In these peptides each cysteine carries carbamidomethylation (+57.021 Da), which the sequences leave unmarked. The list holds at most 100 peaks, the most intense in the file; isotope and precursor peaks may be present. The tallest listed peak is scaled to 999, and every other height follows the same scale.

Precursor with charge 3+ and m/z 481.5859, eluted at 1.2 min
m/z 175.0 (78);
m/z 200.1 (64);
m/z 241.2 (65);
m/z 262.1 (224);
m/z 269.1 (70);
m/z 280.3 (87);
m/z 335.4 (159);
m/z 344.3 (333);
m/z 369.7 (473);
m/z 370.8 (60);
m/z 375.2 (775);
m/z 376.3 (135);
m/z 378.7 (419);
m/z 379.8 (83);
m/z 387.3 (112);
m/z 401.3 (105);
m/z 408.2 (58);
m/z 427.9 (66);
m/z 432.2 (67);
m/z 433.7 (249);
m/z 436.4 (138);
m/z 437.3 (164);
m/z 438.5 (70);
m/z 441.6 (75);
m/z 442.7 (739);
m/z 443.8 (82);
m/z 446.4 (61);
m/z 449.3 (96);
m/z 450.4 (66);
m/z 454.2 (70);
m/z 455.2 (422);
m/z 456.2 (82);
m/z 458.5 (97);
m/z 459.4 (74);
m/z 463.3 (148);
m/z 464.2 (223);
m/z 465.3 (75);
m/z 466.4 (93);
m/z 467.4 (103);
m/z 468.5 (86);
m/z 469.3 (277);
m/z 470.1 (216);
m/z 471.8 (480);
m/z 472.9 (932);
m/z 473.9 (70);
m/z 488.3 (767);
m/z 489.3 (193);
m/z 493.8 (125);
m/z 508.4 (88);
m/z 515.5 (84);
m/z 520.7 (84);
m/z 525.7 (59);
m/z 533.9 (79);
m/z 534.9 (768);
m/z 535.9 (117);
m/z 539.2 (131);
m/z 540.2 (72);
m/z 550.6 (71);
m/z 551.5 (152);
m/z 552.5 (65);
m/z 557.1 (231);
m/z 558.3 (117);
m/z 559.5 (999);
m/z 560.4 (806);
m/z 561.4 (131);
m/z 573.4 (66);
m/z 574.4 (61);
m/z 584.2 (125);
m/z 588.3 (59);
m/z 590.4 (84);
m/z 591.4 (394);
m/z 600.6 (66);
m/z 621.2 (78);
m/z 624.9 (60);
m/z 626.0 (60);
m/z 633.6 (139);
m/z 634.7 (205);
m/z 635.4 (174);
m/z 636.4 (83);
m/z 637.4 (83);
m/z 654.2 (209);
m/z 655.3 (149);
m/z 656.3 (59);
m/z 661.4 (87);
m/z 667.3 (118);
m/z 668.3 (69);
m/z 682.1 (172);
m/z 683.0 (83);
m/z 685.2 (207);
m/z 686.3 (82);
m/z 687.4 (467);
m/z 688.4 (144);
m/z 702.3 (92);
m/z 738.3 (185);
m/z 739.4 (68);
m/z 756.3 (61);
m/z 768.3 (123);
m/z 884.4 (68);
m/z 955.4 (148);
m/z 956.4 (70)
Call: [Delta:H(2)C(2)]-ELDAETAQAIISR
P(correct): 0.85
Mods: an acetaldehyde adduct on the N-terminus
Calculated mass: 1441.7413 Da
Intensity explained: 50%
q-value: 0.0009
Measured neutral mass: 1441.736 Da
Order taken from the database: E1-L2, D3-A4
Peak assignments: 175.0 [y(1)]; 262.1 [y(2)]; 375.2 [y(3)]; 488.3 [y(4)]; 559.5 [y(5)]; 280.3 [y(5)++]; 687.4 [y(6)]; 344.3 [y(6)++]; 269.1 [b(2)]; 455.2 [b(4)]; 584.2 [b(5)]; 685.2 [b(6)]; 756.3 [b(7)]; 378.7 [b(7)++]; 884.4 [b(8)]; 442.7 [b(8)++]; 955.4 [b(9)]; 534.9 [b(10)++]; 591.4 [b(11)++]; 667.3 [b(6)-H2O]; 738.3 [b(7)-H2O]; 369.7 [b(7)-H2O++]; 469.3 [b(9)-H2O++]; 241.2 [a(2)]; 376.3 [y(3) 13C]; 456.2 [b(4) 13C]; 489.3 [y(4) 13C]; 686.3 [b(6) 13C]; 688.4 [y(6) 13C]; 739.4 [b(7)-H2O 13C]; 956.4 [b(9) 13C]

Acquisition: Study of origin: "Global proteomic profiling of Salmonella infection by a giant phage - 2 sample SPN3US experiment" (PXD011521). Peptides were generated by digestion with trypsin. These spectra were measured on LTQ Orbitrap Velos. Low-resolution MS/MS; allow 0.5 m/z on fragment masses.